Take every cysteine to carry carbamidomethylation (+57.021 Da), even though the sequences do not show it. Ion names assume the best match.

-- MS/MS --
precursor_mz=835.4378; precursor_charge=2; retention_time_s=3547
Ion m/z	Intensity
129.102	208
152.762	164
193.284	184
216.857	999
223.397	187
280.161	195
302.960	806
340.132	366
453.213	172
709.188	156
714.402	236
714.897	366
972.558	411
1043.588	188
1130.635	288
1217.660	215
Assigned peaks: {"y9": 972.558, "y10 +A": 1043.588, "y11 +S": 1130.635, "y12 +S": 1217.660, "y14^2 +PL": 714.402, "b3 +[Gln->pyro-Glu]-QMP": 340.132, "b4 +L": 453.213, "y14^2 13C": 714.897}
Peptide matches: {"[Gln->pyro-Glu]-QMPLSSAGLQNSVAKR": 0.90}
Mods: cyclisation to pyroglutamate on the N-terminus; Chemical formula: C70H120N22O23S; Calculated monoisotopic mass: 1668.8617 Da; Error: -0.4 ppm; Cleavages seen: 6 of 15; Protein match: MAP7 domain-containing protein 3 (MAP7D3, Q8IWC1); Position in protein: 199-214; Species: Homo sapiens; Precursor neutral mass: 1668.861 Da; Order not fixed by the main ion series: Q1-M2, G8-R16

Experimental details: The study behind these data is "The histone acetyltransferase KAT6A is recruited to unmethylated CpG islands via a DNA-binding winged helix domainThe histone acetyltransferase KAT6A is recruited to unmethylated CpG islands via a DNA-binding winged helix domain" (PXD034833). Derived from Homo sapiens. The sample: strain: HEK293; material: cells; extract: FLAG immunoprecipitation. Digestion was done with trypsin. The instrument in this experiment was Q Exactive HF; ions were fragmented by HCD.